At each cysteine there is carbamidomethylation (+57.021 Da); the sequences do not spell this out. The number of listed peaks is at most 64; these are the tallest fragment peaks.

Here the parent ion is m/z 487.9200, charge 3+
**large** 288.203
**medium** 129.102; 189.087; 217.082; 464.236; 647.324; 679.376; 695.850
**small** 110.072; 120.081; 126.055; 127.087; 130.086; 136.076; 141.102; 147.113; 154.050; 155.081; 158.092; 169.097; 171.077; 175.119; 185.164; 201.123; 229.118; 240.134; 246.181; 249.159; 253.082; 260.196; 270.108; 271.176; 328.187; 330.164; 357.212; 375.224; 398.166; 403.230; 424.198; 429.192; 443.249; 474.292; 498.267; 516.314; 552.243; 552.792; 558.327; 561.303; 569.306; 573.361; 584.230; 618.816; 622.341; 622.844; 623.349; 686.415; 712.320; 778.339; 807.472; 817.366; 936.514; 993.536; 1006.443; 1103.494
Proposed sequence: APGDQGEKYIDLR (90%)
Modifications: none
Calculated monoisotopic mass: 1460.7260 Da
Precursor error: +8.3 ppm
Matched intensity: 62%
Cleavages seen: 12 of 12
Protein's organism: Homo sapiens
Residues whose order the peaks leave open: none
Peaks accounted for: 127.087 [internal PG-CO], 136.076 [immonium Y], 141.102 [a2], 155.081 [internal PG], 158.092 [y1-NH3], 169.097 [b2], 175.119 [y1], 201.123 [internal ID-CO], 229.118 [internal ID], 270.108 [internal PGD], 271.176 [y2-NH3], 288.203 [y2], 398.166 [internal PGDQ], 403.230 [y3], 464.236 [y12 3+], 516.314 [y4], 552.792 [y9-NH3 2+], 561.303 [y9 2+], 584.230 [internal PGDQGE], 618.816 [y10 2+], 647.324 [y11 2+], 679.376 [y5], 695.850 [y12 2+], 807.472 [y6], 936.514 [y7], 993.536 [y8]

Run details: Organism of origin: Homo sapiens. The digestion used trypsin. Tandem mass spectra were obtained by HCD.